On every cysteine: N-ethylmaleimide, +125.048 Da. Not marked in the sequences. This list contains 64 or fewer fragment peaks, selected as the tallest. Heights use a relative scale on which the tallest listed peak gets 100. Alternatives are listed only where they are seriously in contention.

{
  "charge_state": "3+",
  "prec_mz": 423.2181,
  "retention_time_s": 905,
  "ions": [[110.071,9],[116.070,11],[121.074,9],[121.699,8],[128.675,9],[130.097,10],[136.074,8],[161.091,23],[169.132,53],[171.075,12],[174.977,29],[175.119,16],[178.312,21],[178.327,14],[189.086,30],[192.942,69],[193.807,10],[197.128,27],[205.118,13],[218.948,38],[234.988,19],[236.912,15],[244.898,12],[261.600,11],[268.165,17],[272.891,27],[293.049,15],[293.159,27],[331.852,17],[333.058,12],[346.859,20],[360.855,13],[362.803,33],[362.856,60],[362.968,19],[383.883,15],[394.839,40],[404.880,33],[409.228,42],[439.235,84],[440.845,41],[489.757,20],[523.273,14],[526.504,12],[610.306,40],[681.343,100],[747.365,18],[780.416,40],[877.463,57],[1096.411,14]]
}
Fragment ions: 175.119 = y1 +R; 409.228 = y3 +PH; 205.118 = y3++; 523.273 = y4 +N; 610.306 = y5 +S; 681.343 = y6 +A; 780.416 = y7 +V; 877.463 = y8 +P; 439.235 = y8++; 489.757 = y9++ +T; 189.086 = b2 +TS; 171.075 = b2-H2O; 161.091 = a2; 268.165 = internal-PVA; 110.071 = imm H
Rank 1: TSTTPVASNPHR, probability 99%
Modifications: none
Chemical formula: C52H86N18O19
Mass error: +0.6 ppm
Share of listed intensity explained: 40%
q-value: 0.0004
From protein: Putative Ser/Thr protein kinase (FGENESH: predicted gene_1.661, A0A0K3C8K2)
Position in protein: 13-24
Order taken from the database: T1-S2, P10-H11

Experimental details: Species in the dataset: Yarrowia lipolytica and Rhodotorula toruloides. Experimental condition: strain: IFO0880; material: cells; method: label-free data-dependent acquisition, Orbitrap Fusion Lumos. Digest: trypsin. Spectra were acquired by HCD fragmentation.